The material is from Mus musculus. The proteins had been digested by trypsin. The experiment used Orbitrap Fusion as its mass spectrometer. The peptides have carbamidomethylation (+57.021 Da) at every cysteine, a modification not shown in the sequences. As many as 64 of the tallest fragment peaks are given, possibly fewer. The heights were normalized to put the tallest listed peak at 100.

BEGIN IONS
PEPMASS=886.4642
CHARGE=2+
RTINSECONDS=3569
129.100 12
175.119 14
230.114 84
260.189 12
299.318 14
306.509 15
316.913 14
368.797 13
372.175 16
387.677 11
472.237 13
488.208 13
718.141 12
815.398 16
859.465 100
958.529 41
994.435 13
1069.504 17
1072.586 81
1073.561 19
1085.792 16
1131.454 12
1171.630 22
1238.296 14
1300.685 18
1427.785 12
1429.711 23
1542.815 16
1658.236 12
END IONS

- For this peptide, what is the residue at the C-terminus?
  The residue is arginine (R).

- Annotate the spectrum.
  175.119	y1
230.114	b2
372.175	internal IEE
472.237	b4
859.465	y8
958.529	y9
1072.586	y10
1171.630	y11
1300.685	y12
1429.711	y13
1542.815	y14

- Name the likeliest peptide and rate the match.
  TQIEEVNVGGTENILR (99%)

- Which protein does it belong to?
  Short-chain dehydrogenase/reductase family 42E member 1 (Sdr42e1, Q9D665), residues 94 to 109.

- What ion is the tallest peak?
  m/z 859.465 corresponds to y8, i.e. the last 8 residues (GGTENILR), charge 1+.